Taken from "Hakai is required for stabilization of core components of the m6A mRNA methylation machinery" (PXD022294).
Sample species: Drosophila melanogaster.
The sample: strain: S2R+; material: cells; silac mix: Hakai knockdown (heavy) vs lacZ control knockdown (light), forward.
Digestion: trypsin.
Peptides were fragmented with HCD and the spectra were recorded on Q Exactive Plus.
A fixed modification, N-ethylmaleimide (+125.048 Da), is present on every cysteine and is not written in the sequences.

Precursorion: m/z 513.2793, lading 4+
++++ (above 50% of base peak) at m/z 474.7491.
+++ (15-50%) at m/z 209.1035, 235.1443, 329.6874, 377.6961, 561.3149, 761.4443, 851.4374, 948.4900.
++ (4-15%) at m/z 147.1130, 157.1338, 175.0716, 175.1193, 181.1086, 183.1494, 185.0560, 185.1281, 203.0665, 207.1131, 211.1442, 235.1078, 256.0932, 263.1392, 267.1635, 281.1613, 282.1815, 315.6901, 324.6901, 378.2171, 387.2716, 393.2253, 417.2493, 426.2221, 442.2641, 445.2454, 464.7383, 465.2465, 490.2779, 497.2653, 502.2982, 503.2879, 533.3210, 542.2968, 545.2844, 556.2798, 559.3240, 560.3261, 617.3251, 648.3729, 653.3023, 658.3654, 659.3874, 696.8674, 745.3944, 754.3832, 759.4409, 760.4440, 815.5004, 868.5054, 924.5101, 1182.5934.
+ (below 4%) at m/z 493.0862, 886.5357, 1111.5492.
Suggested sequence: ALAHPAPPLAYPPHDDVIR [confident]
Elemental formula: C95H144N26O25
Precursor error: +4.1 ppm
Intensity explained: 69%
From protein: 2-hydroxyacyl-CoA lyase (Hacl, Q7K3B7)
Protein positions: 177-195
Organism: Drosophila melanogaster
Neutral mass: 2049.088 Da
Ion assignments:
157.1338 a2
175.1193 y1
181.1086 internal AH-CO
183.1494 internal PL-CO
185.1281 b2
207.1131 internal AY-CO
209.1035 internal AH
211.1442 internal PL
235.1078 internal AY
281.1613 b6 2+
282.1815 internal PLA
329.6874 b7 2+
377.6961 y6 2+
378.2171 b8 2+
387.2716 y3
393.2253 b4
426.2221 y7 2+
445.2454 internal PLAY
474.7491 y8 2+
490.2779 b5
497.2653 y13 3+
502.2982 y4
533.3210 a6
542.2968 internal PPLAY
556.2798 y9 2+
561.3149 b6
617.3251 y5
658.3654 b7
696.8674 y12 2+
745.3944 y13 2+
754.3832 y6
851.4374 y7
868.5054 b9
948.4900 y8
1111.5492 y9
1182.5934 y10